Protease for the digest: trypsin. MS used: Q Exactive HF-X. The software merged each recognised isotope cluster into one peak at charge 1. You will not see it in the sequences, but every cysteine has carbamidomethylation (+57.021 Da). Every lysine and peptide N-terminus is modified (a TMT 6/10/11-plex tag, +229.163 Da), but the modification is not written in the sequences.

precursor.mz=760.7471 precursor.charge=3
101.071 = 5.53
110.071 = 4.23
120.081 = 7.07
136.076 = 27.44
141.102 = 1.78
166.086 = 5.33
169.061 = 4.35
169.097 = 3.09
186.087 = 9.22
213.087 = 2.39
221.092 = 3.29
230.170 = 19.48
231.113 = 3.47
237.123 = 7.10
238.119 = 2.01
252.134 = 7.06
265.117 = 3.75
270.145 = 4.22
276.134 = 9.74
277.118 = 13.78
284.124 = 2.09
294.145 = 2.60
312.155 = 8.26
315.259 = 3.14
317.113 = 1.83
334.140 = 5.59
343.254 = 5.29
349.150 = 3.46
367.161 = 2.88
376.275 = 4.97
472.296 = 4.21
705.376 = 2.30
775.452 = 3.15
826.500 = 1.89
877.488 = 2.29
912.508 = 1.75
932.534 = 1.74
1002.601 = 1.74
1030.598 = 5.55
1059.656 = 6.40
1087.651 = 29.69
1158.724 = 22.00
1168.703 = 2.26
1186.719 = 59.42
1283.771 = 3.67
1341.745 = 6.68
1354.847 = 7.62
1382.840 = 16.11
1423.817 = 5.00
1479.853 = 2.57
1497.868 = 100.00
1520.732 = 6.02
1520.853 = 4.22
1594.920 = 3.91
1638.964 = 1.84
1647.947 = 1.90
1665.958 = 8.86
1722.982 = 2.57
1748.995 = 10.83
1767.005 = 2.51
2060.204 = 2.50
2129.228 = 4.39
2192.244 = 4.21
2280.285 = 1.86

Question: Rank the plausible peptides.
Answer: IEGSNKVPVDPATYGQF
Posterior probability: 0.99

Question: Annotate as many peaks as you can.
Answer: immonium Q 101.071, immonium F 120.081, immonium Y 136.076, int. PA-CO 141.102, y1 166.086, int. PA 169.097, int. GQ 186.087, int. DP 213.087, int. YG 221.092, intact tag 230.170, int. TY-CO 237.123, int. PAT-H2O 252.134, int. TY 265.117, int. PAT 270.145, y2-H2O 276.134, y2-NH3 277.118, int. DPA 284.124, y2 294.145, int. PVD 312.155, a1 315.259, y3-NH3 334.140, b1 343.254, int. YGQ 349.150, b2 472.296, a6 1059.656, b6 1087.651, a7 1158.724, b7-H2O 1168.703, b7 1186.719, b8 1283.771, a9 1354.847, b9 1382.840, b10-H2O 1479.853, b10 1497.868, b11 1594.920, b12-H2O 1647.947, b12 1665.958, b13-H2O 1748.995, b13 1767.005

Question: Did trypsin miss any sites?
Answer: Cleavage was missed after K6, for a total of 1.

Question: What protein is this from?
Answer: Gelsolin (GSN, P06396), residues 452 to 468.

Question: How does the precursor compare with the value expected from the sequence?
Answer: The m/z should be 760.7474 in theory, so the error is -0.4 ppm.

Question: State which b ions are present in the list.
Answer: b1, b2, b6, b7, b8, b9, b10, b11, b12 and b13.